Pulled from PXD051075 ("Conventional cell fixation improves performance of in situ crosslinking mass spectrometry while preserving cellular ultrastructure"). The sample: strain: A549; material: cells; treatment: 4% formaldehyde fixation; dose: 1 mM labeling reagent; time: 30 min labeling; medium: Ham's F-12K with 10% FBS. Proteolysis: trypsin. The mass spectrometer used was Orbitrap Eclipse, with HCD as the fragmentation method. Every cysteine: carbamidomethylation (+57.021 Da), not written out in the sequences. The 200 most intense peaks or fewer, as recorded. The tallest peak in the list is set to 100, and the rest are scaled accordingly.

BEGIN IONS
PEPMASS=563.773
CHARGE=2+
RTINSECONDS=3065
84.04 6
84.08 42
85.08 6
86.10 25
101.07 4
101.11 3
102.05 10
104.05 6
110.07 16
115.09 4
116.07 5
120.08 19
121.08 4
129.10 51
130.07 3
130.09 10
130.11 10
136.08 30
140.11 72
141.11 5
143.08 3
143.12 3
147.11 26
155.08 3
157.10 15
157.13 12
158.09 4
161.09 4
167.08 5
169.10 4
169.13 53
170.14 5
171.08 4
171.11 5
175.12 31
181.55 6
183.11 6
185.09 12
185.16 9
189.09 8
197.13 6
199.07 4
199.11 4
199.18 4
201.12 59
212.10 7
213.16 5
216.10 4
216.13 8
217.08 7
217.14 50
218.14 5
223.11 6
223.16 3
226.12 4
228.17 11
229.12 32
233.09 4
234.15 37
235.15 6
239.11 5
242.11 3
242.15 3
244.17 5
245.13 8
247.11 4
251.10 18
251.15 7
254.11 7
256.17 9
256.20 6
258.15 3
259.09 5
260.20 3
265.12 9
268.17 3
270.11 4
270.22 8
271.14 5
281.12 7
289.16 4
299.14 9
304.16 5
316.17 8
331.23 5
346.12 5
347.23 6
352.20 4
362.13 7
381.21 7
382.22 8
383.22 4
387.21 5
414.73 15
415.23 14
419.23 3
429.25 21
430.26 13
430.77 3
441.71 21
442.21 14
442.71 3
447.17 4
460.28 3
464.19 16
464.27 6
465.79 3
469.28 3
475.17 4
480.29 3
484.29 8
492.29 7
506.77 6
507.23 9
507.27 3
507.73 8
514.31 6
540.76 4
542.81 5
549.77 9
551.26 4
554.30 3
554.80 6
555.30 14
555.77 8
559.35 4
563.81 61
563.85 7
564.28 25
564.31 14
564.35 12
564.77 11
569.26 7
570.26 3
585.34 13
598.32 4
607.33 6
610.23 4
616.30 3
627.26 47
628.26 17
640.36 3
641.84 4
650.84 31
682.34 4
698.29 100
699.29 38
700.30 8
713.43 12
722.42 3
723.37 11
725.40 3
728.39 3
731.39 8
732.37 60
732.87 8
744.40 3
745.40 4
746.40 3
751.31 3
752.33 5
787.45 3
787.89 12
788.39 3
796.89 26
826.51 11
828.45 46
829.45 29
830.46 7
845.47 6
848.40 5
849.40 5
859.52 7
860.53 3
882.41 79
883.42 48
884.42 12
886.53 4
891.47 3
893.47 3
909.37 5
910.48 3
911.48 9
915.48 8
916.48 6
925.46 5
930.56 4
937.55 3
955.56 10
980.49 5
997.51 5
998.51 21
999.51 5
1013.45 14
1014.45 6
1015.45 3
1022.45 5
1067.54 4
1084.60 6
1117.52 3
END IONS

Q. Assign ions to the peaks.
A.
mz,ion
175.12,y1 +R
304.16,y2 +E
464.19,y3 +C
627.26,y4 +Y
698.29,y5 +A
882.41,y6 +K(prop)
441.71,y6(2+)
1013.45,y7 +M
507.23,y7(2+)
245.13,b2 +LM
429.25,b3 +K(prop)
158.09,y1-NH3
447.17,y3-NH3
610.23,y4-NH3
217.14,a2
387.21,internal MK(prop)A
419.23,internal K(prop)AY
84.04,Imm-E-H2O
86.10,Imm-L/I
102.05,Imm-E
104.05,Imm-M
136.08,Imm-Y
218.14,a2 isotope
442.21,y6(2+) isotope
442.71,y6(2+) 2nd isotope
507.73,y7(2+) isotope
628.26,y4 isotope
699.29,y5 isotope
700.30,y5 2nd isotope
883.42,y6 isotope
884.42,y6 2nd isotope
1014.45,y7 isotope
1015.45,y7 2nd isotope

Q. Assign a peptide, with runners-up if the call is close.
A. LMK(prop)AYCER, fairly confident

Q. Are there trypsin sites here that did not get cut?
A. Count: 0.

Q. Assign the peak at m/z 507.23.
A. m/z 507.23 represents y7(2+), namely the last 7 residues (MKAYCER), charge 2+.

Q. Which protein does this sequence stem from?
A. Small ubiquitin-related modifier 3 (SUMO3, P55854, Homo sapiens), residues 42 to 49 (not unique: other genes encoding it, 1).